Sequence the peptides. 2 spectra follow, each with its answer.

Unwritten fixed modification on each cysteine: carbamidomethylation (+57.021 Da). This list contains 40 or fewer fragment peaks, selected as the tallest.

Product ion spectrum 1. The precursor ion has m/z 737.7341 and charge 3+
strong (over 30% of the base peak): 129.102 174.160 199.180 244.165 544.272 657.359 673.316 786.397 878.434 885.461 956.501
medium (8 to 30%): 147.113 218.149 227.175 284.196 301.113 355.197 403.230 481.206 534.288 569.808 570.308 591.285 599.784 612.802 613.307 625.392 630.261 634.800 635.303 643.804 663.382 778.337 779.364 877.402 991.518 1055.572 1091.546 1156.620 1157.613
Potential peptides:
1) IIGIDLGTTNSAVAVLEGNEPK	confident
PTMs: none
Theoretical neutral mass: 2210.1794 Da
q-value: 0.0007
Order not fixed by the main ion series: I4-L6, G7-A12, G18-E20
Matched peaks:
y(7)+ 786.40
y(9)+ 956.50
y(6)+ 673.32
y(8)+ 885.46
y(5)+ 544.27
y(1)-H2O+ 129.10
a(2)+ 199.18
y(2)+ 244.17
y(10)+ 1055.57
b(2)+ 227.18
b(12)+ 1156.62
b(3)+ 284.20
y(1)+ 147.11
y(3)-H2O+ 355.20
b(6)+ 625.39
internal EGN 301.11

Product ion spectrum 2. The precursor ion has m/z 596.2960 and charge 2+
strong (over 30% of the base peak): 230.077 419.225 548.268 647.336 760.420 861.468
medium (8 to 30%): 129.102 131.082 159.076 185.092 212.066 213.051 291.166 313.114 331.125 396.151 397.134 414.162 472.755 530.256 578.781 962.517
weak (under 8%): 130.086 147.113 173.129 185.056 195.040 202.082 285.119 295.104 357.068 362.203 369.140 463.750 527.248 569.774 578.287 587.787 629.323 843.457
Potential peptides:
1) DNTTIVEGAGSK	confident
PTMs: none
Theoretical neutral mass: 1190.5779 Da
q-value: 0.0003
Order not fixed by the main ion series: D1-N2, G10-S11
Matched peaks:
y(7)+ 647.34
y(8)+ 760.42
y(9)+ 861.47
y(6)+ 548.27
b(2)+ 230.08
y(5)+ 419.23
y(10)+ 962.52
b(4)-H2O+ 414.16
b(3)+ 331.13
b(3)-H2O+ 313.11
y(1)-H2O+ 129.10
y(3)+ 291.17
y(10)-H2O++ 472.76
y(6)-H2O+ 530.26
b(2)-H2O+ 212.07
b(2)-NH3+ 213.05
b(5)-H2O+ 527.25
y(9)-H2O+ 843.46
y(4)+ 362.20
y(1)+ 147.11
y(1)-NH3+ 130.09
a(2)+ 202.08
y(7)-H2O+ 629.32
prec-NH3++ 587.79

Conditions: Cleavage enzyme: trypsin. The instrument used was Q Exactive HF.